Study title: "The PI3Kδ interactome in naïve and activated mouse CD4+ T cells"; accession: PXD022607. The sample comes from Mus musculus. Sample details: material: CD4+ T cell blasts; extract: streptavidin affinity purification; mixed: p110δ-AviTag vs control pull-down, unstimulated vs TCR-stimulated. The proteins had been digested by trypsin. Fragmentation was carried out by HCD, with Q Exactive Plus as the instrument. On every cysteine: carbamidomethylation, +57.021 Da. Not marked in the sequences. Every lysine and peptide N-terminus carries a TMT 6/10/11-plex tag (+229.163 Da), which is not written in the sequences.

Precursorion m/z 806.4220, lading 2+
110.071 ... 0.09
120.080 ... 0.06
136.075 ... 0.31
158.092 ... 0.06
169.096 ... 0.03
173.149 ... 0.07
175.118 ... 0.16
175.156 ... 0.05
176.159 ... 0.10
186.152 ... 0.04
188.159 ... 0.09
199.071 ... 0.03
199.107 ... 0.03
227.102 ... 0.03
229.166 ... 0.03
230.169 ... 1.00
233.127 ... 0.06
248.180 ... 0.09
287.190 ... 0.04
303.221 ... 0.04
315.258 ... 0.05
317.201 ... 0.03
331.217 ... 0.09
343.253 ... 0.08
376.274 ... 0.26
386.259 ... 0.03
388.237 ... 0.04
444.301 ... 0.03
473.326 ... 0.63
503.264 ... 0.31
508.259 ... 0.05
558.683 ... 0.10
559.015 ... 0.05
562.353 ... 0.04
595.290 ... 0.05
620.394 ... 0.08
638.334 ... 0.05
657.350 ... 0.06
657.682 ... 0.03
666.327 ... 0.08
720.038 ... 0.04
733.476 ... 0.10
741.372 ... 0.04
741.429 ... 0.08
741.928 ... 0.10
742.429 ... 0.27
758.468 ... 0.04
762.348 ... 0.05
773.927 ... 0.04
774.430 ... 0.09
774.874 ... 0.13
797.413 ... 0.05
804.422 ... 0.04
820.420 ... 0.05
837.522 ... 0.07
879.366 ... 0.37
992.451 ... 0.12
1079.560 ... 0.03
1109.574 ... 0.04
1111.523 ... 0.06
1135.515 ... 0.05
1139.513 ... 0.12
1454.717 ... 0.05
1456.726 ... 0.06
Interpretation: TGDTCDLFPK
P(correct): 99%
Molecular formula: C65[13C]8H116N14[15N]2O22S; Explained intensity: 50%; Bonds covered: 7 of 9; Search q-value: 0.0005; Species: Mus musculus; Residues the ladder does not order: T4-D6
Identified fragments: 120.080 [immonium F] | 230.169 [intact tag] | 303.221 [a1+] | 331.217 [b1+] | 376.274 [y1+] | 388.237 [b2+] | 473.326 [y2+] | 503.264 [b3+] | 620.394 [y3+] | 733.476 [y4+] | 797.413 [precursor-H2O++] | 879.366 [b6+] | 992.451 [b7+] | 1109.574 [y7+] | 1111.523 [a8+] | 1139.513 [b8+]